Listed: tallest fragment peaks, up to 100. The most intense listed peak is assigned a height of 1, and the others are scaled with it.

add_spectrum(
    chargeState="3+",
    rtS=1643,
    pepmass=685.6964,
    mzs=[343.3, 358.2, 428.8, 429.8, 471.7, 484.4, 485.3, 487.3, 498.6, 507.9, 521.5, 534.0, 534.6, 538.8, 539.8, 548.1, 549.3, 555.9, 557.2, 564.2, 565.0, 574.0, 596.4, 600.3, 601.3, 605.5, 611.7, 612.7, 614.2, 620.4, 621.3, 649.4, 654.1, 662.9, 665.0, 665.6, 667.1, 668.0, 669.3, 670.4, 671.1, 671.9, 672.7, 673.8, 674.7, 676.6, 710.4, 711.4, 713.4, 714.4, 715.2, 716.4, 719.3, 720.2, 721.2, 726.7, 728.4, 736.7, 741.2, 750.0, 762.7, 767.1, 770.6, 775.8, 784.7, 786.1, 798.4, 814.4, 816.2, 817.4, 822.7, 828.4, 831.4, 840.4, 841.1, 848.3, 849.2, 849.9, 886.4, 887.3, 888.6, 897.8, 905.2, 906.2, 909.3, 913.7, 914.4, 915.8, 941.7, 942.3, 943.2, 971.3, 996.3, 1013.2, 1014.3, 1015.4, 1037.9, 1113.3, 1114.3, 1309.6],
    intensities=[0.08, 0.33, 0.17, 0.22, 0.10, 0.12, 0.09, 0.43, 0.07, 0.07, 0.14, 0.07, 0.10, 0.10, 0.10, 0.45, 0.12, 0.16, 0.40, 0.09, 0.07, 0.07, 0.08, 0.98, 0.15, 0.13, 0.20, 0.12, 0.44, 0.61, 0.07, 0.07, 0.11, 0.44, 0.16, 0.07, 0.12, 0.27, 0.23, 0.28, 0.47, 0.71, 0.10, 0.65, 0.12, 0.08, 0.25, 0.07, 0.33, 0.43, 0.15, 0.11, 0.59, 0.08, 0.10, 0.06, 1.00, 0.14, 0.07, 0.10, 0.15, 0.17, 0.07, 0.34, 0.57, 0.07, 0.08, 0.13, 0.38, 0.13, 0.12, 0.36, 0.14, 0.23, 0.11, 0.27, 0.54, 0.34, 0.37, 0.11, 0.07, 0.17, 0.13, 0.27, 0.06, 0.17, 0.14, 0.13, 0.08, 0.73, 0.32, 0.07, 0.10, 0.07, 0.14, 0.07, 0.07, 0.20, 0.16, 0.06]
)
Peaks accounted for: 358.2 y3 or b7^2, 471.7 y8^2, 487.3 y4, 498.6 b10-18^2, 507.9 b10^2, 521.5 y9^2, 557.2 b5 or b11^2, 600.3 y5, 601.3 y5 iso1, 605.5 b12-18^2, 614.2 b6 or b12^2, 620.4 y11^2, 671.1 y12^2, 671.9 b13^2, 713.4 y6, 721.2 y13^2, 728.4 b14^2, 750.0 y14^2, 784.7 b15^2, 798.4 b8-18, 814.4 y15^2, 816.2 b8, 817.4 b8 iso1, 828.4 y7, 840.4 b16-18^2 or y16-18^2, 849.2 b16^2 or y16^2, 914.4 y17^2, 942.3 y8, 943.2 y8 iso1, 971.3 y18^2, 1014.3 b10, 1015.4 b10 iso1
Top candidate: LDEAKGTTPTVNDIIENPK
Est. probability: 0.99
Competing matches: none close
Elemental formula: C88H147N23O33
Precursor mass error: +6.9 ppm
Cleavages seen: 13 of 18
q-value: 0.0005
From protein: Lipoprotein (C8U37_11719, A0A2T5IF23)
Precursor neutral mass: 2054.067 Da
Order not fixed by the main ion series: E3-A4, P9-T10, E16-K19

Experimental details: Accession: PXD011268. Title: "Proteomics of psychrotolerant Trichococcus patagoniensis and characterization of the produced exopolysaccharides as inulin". Material from Trichococcus patagoniensis was analysed. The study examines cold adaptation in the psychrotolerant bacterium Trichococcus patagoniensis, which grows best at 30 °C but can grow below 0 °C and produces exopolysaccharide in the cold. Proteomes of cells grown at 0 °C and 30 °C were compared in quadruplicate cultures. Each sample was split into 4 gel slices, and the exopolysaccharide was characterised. Recorded for this sample: strain: DSM 18806T; material: cells; treatment: growth at 30 °C; extract: French press lysate, in-gel tryptic digest; fraction: gel slice b. The protease used was trypsin. Note that the data were acquired on LTQ Orbitrap with CID fragmentation. Fragments were measured at unit resolution, so match them within 0.5 m/z.